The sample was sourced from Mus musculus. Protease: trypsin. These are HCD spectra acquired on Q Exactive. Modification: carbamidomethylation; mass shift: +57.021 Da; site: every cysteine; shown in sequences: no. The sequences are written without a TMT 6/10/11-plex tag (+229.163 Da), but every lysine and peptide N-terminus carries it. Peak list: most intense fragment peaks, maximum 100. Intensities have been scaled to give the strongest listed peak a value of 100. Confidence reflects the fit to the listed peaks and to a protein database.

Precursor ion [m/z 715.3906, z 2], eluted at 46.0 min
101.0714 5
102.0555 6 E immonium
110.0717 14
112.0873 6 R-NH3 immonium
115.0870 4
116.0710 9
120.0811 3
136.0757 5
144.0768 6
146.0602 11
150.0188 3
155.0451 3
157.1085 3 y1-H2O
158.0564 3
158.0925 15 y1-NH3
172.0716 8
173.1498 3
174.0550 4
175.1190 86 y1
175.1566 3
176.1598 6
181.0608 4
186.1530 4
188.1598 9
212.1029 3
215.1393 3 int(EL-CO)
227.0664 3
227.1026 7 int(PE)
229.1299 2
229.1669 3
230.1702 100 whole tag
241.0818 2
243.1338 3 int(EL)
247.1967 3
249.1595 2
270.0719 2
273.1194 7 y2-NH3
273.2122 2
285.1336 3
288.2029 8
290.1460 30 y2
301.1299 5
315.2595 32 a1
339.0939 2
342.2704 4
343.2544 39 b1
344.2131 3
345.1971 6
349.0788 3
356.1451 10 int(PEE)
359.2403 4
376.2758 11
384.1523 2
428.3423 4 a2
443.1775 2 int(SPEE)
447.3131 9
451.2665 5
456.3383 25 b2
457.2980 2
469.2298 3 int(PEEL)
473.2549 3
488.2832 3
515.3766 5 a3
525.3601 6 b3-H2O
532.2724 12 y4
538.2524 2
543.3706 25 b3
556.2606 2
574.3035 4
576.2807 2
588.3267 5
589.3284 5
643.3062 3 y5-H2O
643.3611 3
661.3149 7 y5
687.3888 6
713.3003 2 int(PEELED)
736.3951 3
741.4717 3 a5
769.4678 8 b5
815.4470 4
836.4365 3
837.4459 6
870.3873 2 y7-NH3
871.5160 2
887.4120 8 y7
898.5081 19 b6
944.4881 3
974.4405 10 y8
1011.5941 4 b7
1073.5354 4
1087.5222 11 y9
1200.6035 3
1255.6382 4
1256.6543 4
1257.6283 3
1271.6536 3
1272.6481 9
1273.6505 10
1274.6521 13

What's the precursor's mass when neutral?
A neutral mass of 1428.767 Da follows from (m/z − 1.00728) × 2.

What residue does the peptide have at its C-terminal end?
R (arginine).

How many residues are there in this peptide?
Residue count: 10.

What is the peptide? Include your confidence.
ILSPEELEDR
Est. probability: 0.99